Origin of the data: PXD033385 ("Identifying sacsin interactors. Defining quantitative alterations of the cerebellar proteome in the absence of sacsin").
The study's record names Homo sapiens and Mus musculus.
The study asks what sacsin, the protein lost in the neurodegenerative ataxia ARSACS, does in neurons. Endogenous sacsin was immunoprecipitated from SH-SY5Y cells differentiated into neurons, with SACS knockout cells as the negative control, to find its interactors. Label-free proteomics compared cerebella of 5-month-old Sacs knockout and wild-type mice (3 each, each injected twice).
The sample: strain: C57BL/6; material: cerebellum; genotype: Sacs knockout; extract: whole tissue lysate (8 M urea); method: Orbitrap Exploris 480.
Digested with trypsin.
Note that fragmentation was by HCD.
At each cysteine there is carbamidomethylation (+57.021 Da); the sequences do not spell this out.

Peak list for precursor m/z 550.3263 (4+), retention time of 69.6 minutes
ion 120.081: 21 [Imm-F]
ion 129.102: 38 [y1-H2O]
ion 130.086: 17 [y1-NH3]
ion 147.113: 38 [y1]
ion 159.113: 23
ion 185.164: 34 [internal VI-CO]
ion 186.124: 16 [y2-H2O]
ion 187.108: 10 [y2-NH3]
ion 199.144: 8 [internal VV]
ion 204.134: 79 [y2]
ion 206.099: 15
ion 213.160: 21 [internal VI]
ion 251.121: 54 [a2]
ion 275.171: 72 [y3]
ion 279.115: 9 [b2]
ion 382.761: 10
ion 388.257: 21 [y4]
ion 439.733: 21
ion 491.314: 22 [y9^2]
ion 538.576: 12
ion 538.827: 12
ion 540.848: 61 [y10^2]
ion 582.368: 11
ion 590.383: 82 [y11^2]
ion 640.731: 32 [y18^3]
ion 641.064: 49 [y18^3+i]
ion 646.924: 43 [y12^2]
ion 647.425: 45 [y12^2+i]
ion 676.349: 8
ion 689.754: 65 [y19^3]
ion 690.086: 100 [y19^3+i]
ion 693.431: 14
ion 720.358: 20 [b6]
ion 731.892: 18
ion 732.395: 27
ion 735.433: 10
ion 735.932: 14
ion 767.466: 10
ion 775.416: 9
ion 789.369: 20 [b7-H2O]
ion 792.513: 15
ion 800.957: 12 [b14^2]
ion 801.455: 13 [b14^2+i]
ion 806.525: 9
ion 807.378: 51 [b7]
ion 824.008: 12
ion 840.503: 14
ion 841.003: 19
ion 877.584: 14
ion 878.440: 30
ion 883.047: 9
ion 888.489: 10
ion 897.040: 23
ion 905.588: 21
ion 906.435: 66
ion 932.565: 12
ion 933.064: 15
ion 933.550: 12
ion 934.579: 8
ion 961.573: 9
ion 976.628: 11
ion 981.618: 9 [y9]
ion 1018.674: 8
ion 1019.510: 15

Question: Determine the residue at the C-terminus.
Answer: It is lysine (K).

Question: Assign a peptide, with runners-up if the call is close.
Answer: MFLRGDSVIVVLRNPLIAGK
ID confidence: firm, 99%

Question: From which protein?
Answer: Small nuclear ribonucleoprotein Sm D2 (SNRPD2, P62316, Homo sapiens), residues 99 to 118.

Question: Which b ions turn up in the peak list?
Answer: b2, b6, b7 and b14.

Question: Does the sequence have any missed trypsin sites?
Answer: After R4 and R13; 2 in total.

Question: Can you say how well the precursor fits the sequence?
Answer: theoretical_mz=550.3265; error=-0.4 ppm.